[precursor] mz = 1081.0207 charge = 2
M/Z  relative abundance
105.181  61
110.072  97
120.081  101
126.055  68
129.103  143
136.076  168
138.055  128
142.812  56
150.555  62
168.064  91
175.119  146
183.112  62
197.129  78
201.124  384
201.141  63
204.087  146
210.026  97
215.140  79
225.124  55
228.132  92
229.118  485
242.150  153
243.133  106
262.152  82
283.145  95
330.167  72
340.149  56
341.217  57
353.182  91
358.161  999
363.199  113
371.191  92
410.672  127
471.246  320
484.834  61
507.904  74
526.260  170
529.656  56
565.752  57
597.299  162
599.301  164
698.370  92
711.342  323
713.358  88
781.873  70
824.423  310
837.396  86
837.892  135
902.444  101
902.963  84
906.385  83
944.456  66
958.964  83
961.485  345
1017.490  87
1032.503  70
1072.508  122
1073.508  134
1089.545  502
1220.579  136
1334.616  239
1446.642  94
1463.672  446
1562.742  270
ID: DIELQVENMGAHLNAYTSR
Match probability: 0.99
Next best: nothing close
PTMs: none
Precursor mass error: -0.1 ppm
Share of listed intensity explained: 78%
Bond coverage: 16 of 18
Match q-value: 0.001
From protein: Mitochondrial-processing peptidase subunit beta (DPMN_120797, A0A9D4JT09)
Position in protein: 109-127
Peptide ends: one end was not made by the enzyme
Stretches of unproven order: D1-I2, G10-A11
Ions assigned: 175.119 [y1], 262.152 [y2], 363.199 [y3], 526.260 [y4], 597.299 [y5], 711.342 [y6], 824.423 [y7], 961.485 [y8], 1089.545 [y10], 1220.579 [y11], 1334.616 [y12], 1463.672 [y13], 1562.742 [y14], 781.873 [y14++], 902.444 [y16++], 229.118 [b2], 358.161 [b3], 471.246 [b4], 599.301 [b5], 698.370 [b6], 1072.508 [b9], 944.456 [y8-NH3], 1446.642 [y13-NH3], 837.396 [y15-NH3++], 340.149 [b3-H2O], 201.124 [a2], 330.167 [a3], 215.140 [int. IE-CO], 225.124 [int. IE-H2O], 228.132 [int. QV], 242.150 [int. LQ], 243.133 [int. IE], 341.217 [int. LQV], 353.182 [int. ELQ-H2O], 371.191 [int. ELQ], 110.072 [imm H], 136.076 [imm Y], 837.892 [y15-NH3++ 13C], 1073.508 [b9 13C]

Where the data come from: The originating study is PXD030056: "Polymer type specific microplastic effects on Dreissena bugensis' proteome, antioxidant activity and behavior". The material is from Dreissena rostriformis bugensis. Sample conditions: material: digestive gland. The peptides come from proteins digested with trypsin. Spectra from Q Exactive HF-X.